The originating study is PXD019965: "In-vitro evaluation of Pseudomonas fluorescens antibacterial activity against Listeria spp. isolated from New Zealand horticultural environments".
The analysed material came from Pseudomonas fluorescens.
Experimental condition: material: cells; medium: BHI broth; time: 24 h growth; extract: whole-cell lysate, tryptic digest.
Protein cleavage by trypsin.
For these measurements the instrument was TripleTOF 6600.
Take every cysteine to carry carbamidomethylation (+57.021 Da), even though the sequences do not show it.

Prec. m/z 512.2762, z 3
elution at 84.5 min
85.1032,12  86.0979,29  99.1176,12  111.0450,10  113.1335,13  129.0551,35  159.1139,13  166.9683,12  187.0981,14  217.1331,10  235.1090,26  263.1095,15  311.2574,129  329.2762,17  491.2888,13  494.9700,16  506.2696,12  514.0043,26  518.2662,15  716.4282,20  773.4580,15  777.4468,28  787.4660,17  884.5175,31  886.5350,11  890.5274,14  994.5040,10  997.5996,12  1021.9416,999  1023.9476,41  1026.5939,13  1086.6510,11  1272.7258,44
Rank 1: DFDASLLDEKLLR (high)
PTMs: none | Formula: C68H111N17O23 | Precursor error: +1.9 ppm | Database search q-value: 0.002 | Observed mass: 1533.807 Da
Ions assigned:
  86.0979 imm L/I
  235.1090 a2
  506.2696 parent-H2O³⁺
  773.4580 y6
  886.5350 y7
  1086.6510 y9
  1272.7258 y11